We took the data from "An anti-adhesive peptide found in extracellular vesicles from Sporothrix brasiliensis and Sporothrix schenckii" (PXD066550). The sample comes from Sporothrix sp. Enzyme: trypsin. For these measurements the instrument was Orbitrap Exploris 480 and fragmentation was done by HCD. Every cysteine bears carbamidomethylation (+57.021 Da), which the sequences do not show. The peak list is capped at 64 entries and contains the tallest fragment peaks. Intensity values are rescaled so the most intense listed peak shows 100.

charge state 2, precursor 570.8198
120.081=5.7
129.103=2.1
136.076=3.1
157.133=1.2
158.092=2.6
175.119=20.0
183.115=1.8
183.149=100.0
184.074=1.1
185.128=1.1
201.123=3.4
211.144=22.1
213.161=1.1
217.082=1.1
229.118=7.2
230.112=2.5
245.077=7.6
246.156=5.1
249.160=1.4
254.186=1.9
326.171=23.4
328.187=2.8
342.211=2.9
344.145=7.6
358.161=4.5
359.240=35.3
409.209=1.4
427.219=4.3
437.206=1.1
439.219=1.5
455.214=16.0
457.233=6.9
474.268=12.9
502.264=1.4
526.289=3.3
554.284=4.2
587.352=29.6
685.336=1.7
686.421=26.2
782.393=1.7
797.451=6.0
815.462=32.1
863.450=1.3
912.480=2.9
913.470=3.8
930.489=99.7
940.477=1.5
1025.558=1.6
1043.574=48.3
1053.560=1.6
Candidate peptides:
1. PLDDLDLLAR, probability 75%
Precursor neutral mass: 1139.625 Da
Interpreted peaks:
| m/z | ion |
|---|---|
| 157.13 | internal LA-CO |
| 158.09 | y(1)-NH3 |
| 175.12 | y(1) |
| 183.15 | a(2) |
| 185.13 | internal LA |
| 201.12 | internal LD-CO |
| 211.14 | b(2) |
| 229.12 | internal LD |
| 246.16 | y(2) |
| 326.17 | b(3) |
| 342.21 | y(3)-NH3 |
| 344.15 | internal LDD |
| 359.24 | y(3) |
| 457.23 | y(8)-NH3 2+ |
| 526.29 | a(5) |
| 554.28 | b(5) |
| 587.35 | y(5) |
| 782.39 | b(7) |
| 797.45 | y(7)-H2O |
| 815.46 | y(7) |
| 912.48 | y(8)-H2O |
| 913.47 | y(8)-NH3 |
| 930.49 | y(8) |
| 1025.56 | y(9)-H2O |
| 1043.57 | y(9) |